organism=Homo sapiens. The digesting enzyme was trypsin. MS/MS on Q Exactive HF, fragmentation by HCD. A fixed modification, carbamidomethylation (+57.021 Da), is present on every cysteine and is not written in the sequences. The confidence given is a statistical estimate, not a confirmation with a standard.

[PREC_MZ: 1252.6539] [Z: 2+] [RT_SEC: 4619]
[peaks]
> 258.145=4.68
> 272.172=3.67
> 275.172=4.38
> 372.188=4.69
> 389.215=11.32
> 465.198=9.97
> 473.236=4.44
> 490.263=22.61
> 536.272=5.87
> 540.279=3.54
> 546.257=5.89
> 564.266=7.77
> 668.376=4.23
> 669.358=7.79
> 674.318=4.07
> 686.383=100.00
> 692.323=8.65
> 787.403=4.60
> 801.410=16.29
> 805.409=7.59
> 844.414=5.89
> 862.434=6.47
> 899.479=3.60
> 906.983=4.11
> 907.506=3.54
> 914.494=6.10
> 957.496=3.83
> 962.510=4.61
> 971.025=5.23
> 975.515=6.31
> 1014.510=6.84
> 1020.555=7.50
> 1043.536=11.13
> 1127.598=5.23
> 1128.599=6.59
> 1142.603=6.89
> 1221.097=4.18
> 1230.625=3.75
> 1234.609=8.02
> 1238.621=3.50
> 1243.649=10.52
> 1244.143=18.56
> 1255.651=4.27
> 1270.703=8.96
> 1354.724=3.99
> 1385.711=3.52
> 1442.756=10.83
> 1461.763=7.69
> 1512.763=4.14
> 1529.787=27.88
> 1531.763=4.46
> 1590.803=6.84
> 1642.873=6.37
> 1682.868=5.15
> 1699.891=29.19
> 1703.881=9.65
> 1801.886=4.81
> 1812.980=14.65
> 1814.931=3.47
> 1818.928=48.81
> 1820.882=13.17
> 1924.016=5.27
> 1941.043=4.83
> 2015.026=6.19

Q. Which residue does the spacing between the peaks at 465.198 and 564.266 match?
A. The separation is 99.068, consistent with valine (V) at residue mass 99.068.

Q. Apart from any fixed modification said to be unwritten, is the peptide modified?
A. No reportable modification.

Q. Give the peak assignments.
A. 275.172 (y2); 389.215 (y3); 490.263 (y4); 686.383 (y6); 801.410 (y7); 914.494 (y8); 1043.536 (y9); 1142.603 (y10); 1270.703 (y11); 1385.711 (y12); 1442.756 (y13); 1529.787 (y14); 1642.873 (y15); 1699.891 (y16); 1812.980 (y17); 906.983 (y17^2); 1941.043 (y18); 971.025 (y18^2); 1020.555 (y19^2); 1128.599 (y21^2); 465.198 (b4); 564.266 (b5); 692.323 (b6); 805.409 (b7); 862.434 (b8); 975.515 (b9); 1234.609 (b12); 1461.763 (b14); 1590.803 (b15); 1703.881 (b16); 1818.928 (b17); 2015.026 (b19); 258.145 (y2-17); 372.188 (y3-17); 473.236 (y4-17); 668.376 (y6-18); 669.358 (y6-17); 1512.763 (y14-17); 1682.868 (y16-17); 1924.016 (y18-17); 962.510 (y18-17^2); 546.257 (b5-18); 674.318 (b6-18); 787.403 (b7-18); 844.414 (b8-18); 957.496 (b9-18); 1801.886 (b17-17); 536.272 (a5); 1243.649 (precursor-18^2); 1244.143 (precursor-17^2); 540.279 (PVTNQ internal)

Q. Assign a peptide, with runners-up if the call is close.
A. FTTDVQLGISGDKVEIDPVTNQK (prob. 99%)

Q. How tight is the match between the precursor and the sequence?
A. Referenced to the computed m/z of 1252.6476, the error is +5.0 ppm.

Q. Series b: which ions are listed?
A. b4, b5, b6, b7, b8, b9, b12, b14, b15, b16, b17 and b19.

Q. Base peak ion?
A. Identity of m/z 686.383: y6 - the last 6 residues (PVTNQK), charge 1+.